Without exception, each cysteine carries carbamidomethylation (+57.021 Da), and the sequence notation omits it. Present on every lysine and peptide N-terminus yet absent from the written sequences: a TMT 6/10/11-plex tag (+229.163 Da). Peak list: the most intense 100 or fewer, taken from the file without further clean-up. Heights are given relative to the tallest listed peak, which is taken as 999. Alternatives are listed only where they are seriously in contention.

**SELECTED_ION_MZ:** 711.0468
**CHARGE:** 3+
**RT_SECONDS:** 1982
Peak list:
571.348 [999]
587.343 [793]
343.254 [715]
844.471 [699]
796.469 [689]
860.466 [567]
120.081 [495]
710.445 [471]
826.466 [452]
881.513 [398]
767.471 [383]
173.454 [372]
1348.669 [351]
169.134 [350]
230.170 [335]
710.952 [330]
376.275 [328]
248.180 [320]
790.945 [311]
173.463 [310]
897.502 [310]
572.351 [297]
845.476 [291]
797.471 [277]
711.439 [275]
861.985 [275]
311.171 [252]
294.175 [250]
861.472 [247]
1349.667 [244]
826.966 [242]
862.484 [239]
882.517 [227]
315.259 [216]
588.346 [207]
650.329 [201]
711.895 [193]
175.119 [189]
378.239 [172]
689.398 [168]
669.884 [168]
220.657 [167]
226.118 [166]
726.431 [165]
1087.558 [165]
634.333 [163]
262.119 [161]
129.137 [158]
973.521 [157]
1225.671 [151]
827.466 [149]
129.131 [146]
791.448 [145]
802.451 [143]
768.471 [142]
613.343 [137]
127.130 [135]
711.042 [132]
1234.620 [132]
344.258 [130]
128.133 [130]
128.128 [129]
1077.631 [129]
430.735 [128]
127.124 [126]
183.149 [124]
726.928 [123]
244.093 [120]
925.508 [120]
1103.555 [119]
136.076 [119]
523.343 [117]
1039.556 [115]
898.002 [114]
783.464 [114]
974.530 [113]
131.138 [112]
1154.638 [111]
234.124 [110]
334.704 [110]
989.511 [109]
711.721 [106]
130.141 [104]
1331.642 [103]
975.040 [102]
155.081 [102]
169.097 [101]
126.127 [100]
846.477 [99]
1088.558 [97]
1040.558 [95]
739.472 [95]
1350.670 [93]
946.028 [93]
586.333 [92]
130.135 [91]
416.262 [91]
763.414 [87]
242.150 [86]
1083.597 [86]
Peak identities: {"175.12": "y1 +R", "416.26": "y3 +LQ", "650.33": "y5 +SM[Oxidation]", "763.41": "y6 +L", "860.47": "y7 +P", "430.74": "y7++", "989.51": "y8 +E", "1103.56": "y9 +N", "343.25": "b1 +I", "571.35": "b3 +PM", "767.47": "b5 +PV", "881.51": "b6 +N", "586.33": "y5-CH4SO", "796.47": "y7-CH4SO", "925.51": "y8-CH4SO", "1039.56": "y9-CH4SO", "315.26": "a1", "739.47": "a5", "711.04": "parent+++", "311.17": "int. PVN", "120.08": "Imm-F", "230.17": "intact tag", "126.13": "tag reporter", "127.12": "tag reporter", "127.13": "tag reporter", "128.13": "tag reporter", "128.13": "tag reporter", "129.13": "tag reporter", "129.14": "tag reporter", "130.14": "tag reporter", "130.14": "tag reporter", "131.14": "tag reporter", "344.26": "b1 isotope", "572.35": "b3 isotope", "768.47": "b5 isotope", "797.47": "y7-CH4SO isotope", "861.47": "y7 isotope", "882.52": "b6 isotope", "1040.56": "y9-CH4SO isotope"}
Assignment: IPMPVNFNEPLSM[Oxidation]LQR
Probability: 90%
Runners-up: IPM[Oxidation]PVNFNEPLSMLQR - 5%
Modifications: oxidation on M13
Formula: C92[13C]4H156N23[15N]O26S2
Monoisotopic mass: 2130.1169 Da
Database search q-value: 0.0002
Residues whose order the peaks leave open: P2-M3, P4-V5, S12-M13, L14-Q15

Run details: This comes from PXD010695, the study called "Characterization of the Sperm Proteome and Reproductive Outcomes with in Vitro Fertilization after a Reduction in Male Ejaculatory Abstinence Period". The biological source of the sample is Homo sapiens. Conditions of this sample: material: sperm from semen; clinical group: normal. Digest: trypsin. The instrument in this experiment was Orbitrap Fusion; ions were fragmented by HCD.